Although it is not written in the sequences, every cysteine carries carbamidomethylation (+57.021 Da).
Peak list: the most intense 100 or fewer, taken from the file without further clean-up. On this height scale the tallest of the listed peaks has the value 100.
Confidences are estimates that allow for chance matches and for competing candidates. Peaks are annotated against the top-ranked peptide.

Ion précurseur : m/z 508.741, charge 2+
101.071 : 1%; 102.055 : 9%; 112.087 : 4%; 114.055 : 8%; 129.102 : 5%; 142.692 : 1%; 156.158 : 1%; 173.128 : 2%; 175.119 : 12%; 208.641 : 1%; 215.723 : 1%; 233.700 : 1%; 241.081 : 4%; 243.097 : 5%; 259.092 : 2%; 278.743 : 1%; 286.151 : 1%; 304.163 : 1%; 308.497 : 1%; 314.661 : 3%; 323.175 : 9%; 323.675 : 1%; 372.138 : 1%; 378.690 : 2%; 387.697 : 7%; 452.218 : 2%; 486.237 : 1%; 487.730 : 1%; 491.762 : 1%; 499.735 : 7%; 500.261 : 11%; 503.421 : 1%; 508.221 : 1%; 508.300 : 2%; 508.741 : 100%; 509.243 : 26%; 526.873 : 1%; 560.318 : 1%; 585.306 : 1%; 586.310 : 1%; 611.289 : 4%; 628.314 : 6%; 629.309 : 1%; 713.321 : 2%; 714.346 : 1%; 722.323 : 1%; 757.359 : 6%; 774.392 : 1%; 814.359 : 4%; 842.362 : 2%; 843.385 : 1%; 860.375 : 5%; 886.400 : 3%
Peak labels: y1 at 175.119 | y2 at 304.163 | y5(2+) at 323.175 | y6 at 774.392 | y6(2+) at 387.697 | y7(2+) at 452.218 | b1 at 114.055 | b2 at 243.097 | b3 at 372.138 | b6 at 713.321 | b7 at 842.362 | y2-18 at 286.151 | y4-17 at 500.261 | y5-17 at 628.314 | y5-17(2+) at 314.661 | y6-17 at 757.359 | y6-18(2+) at 378.690 | y7-17 at 886.400 | parent-18(2+) at 499.735 | parent(2+) at 508.741 | internal-EE-18 at 241.081 | internal-EE at 259.092 | imm Q at 101.071 | imm E at 102.055 | imm R-17 at 112.087 | y5(2+) iso1 at 323.675 | parent(2+) iso1 at 509.243
First choice: [Acetyl]-AEEQGRER 0.99
Calculated monoisotopic mass: 1015.4683 Da | Matched intensity: 85% | Backbone bonds with an ion: 5 of 7 | Protein match: Alpha-1,3/1,6-mannosyltransferase ALG2 (ALG2, Q9H553) | Protein's organism: Homo sapiens | Measured neutral mass: 1015.467 Da | Stretches of unproven order: Q4-R6

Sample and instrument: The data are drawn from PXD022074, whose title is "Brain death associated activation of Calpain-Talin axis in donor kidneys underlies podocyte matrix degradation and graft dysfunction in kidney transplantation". Source species: Homo sapiens. Digested with trypsin. The instrument in this experiment was Q Exactive HF.